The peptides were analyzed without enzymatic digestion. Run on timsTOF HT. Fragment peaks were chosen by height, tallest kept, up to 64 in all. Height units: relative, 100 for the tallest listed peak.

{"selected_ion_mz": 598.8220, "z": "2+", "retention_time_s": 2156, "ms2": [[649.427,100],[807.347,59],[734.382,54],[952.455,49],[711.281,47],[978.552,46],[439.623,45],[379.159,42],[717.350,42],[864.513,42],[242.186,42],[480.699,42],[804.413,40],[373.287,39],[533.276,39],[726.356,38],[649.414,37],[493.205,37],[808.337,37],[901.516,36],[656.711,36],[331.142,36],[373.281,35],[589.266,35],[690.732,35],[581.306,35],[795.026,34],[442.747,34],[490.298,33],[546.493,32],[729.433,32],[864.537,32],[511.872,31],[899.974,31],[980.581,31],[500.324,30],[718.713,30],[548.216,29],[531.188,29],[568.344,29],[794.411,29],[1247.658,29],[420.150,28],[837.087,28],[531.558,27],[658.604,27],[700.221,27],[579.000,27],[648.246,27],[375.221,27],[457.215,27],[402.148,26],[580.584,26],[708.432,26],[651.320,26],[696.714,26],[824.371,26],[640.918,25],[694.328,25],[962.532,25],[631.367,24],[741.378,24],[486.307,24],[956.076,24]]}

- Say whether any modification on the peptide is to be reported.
  No, nothing to report.

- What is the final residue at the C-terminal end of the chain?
  Leucine or isoleucine, i.e. L/I.

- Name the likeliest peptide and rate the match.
  SMNSQYLKLL (prob. 0.99)

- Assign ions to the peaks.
  * 649.43 = y5
* 807.35 = b7-NH3
* 952.46 = b8
* 711.28 = b6
* 978.55 = y8
* 379.16 = internal-SQY
* 864.51 = y7
* 533.28 = b9^2+
* 493.21 = internal-NSQY
* 373.28 = y3
* 548.22 = b5
* 531.19 = b5-NH3
* 420.15 = b4
* 402.15 = b4-H2O
* 824.37 = b7